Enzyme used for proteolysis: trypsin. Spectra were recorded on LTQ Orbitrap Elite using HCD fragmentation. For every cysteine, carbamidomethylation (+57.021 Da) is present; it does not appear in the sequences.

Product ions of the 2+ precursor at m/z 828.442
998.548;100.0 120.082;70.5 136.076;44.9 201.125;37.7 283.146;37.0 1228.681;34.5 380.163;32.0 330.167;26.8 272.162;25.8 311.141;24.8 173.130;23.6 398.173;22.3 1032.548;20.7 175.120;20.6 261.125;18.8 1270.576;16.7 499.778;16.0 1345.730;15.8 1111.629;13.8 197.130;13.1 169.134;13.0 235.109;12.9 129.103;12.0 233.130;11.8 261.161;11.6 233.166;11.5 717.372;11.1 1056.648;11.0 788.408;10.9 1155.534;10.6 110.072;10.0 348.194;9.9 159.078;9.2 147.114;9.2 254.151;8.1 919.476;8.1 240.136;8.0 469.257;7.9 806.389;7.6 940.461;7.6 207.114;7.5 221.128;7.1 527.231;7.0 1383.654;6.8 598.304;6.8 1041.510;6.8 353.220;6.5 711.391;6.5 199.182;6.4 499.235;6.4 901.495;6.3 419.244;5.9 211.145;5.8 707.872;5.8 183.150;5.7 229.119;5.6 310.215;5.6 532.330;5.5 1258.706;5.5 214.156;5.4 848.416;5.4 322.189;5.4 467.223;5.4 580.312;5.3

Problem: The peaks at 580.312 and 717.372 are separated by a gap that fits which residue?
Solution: Gap 137.060: histidine (H), residue mass 137.059.

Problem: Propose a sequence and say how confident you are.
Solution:
1) FYSFLPLAHIYER [0.90]

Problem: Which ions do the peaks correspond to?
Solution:
998.548  y8
120.082  F immonium
136.076  Y immonium
283.146  a2
380.163  b3-H2O
311.141  b2
398.173  b3
175.120  y1
499.778  y8^2
1345.730  y11
1111.629  y9
235.109  internal SF
261.161  internal FL
233.166  internal FL-CO
717.372  y5
788.408  y6
110.072  H immonium
348.194  internal SFL
207.114  internal SF-CO
527.231  b4-H2O
901.495  y7
419.244  internal PLAH
211.145  internal LP
183.150  internal LP-CO
532.330  internal PLAHI
1258.706  y10
467.223  y3
580.312  y4
Likely also present: TGLLDNTNDIEFFR, 2+, precursor 827.91. Ions: b2 159.078, b3 272.162, y2 322.189, y3 469.257, y4 598.304, y5 711.391, y7 940.461, y8 1041.510, y10 1270.576, y11 1383.654